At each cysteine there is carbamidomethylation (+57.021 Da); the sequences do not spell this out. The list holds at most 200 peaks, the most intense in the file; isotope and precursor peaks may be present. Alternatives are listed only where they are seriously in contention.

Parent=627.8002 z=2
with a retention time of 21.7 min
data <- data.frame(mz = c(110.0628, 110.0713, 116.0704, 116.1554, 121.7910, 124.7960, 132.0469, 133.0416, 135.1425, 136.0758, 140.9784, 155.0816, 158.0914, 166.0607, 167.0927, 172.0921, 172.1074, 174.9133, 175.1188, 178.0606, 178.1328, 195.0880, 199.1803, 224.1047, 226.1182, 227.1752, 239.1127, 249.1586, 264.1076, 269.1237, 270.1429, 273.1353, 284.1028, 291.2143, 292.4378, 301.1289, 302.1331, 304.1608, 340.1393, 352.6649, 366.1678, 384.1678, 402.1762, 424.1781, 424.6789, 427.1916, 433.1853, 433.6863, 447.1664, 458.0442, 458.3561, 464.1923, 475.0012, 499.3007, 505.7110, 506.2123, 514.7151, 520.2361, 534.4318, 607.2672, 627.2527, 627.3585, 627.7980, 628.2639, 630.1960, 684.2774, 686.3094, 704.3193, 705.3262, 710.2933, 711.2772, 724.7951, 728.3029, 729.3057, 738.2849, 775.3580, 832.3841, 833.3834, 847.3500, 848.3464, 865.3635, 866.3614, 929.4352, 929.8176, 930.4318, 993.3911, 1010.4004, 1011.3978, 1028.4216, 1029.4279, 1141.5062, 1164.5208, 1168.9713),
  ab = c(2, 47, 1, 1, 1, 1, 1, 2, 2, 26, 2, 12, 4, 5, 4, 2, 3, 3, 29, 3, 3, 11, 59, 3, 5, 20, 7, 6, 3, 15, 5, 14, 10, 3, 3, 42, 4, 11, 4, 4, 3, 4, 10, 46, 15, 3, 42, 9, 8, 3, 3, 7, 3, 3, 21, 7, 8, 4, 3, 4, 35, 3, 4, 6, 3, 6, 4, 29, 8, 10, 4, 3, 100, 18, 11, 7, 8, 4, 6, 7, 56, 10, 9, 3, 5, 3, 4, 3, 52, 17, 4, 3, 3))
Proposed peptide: LIYHTYCER (high)
Formula: C56H83N15O16S; Measured neutral mass: 1253.586 Da
Assignments: 175.1188 = y1+ | 304.1608 = y2+ | 464.1923 = y3+ | 728.3029 = y5+ | 865.3635 = y6+ | 433.1853 = y6++ | 1028.4216 = y7+ | 514.7151 = y7++ | 1141.5062 = y8+ | 227.1752 = b2+ | 158.0914 = y1-NH3+ | 447.1664 = y3-NH3+ | 710.2933 = y5-H2O+ | 711.2772 = y5-NH3+ | 847.3500 = y6-H2O+ | 424.1781 = y6-H2O++ | 505.7110 = y7-H2O++ | 199.1803 = a2+ | 627.7980 = prec++ | 239.1127 = int. HT | 273.1353 = int. YH-CO | 301.1289 = int. YH | 384.1678 = int. YHT-H2O | 402.1762 = int. YHT | 110.0713 = imm H | 133.0416 = imm C(cam) | 136.0758 = imm Y | 302.1331 = int. YH isotope | 424.6789 = y6-H2O++ isotope | 433.6863 = y6++ isotope | 506.2123 = y7-H2O++ isotope | 729.3057 = y5+ isotope | 866.3614 = y6+ isotope | 1029.4279 = y7+ isotope

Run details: Conditions of this sample: run type: standard. The method of fragmentation was HCD. The sample consists of synthetic peptides.